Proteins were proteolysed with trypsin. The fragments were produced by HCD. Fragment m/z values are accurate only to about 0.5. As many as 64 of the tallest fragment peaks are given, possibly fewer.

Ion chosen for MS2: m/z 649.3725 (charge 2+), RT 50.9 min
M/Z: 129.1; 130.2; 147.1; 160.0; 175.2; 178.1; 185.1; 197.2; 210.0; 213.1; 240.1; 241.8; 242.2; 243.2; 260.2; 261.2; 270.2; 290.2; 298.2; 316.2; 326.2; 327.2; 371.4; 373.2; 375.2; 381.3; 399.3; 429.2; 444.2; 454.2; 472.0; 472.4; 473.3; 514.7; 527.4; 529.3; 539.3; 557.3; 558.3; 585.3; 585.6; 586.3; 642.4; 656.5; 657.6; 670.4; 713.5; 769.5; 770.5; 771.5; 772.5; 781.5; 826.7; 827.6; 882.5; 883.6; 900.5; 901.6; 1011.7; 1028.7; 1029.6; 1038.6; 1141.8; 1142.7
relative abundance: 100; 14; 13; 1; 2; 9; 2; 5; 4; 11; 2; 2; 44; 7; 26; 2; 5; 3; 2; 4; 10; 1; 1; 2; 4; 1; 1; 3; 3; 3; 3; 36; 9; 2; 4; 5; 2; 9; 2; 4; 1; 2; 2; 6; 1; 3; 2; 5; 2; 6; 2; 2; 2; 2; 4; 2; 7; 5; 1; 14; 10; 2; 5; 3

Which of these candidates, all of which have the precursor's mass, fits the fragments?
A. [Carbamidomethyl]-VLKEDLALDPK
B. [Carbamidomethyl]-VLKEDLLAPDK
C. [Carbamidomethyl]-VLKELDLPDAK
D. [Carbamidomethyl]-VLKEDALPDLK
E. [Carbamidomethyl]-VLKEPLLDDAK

Option: D; peptide: [Carbamidomethyl]-VLKEDALPDLK. A count of matched b and y ions gives 12 for A, 10 for B, 8 for C, 17 for D and 8 for E.

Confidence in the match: 85%
Peaks accounted for: a1 at 129.1, y1 at 147.1, a2 at 242.2, y2 at 260.2, b2 at 270.2, y3 at 375.2, y4-H2O at 454.2, y4 at 472.4, y4+i at 473.3, b4 at 527.4, b5 at 642.4, y6 at 656.5, y6+i at 657.6, b6 at 713.5, y7 at 771.5, y7+i at 772.5, y8-H2O at 882.5, y8 at 900.5, y8+i at 901.6, y9 at 1028.7, y9+i at 1029.6, b9 at 1038.6, y10 at 1141.8, y10+i at 1142.7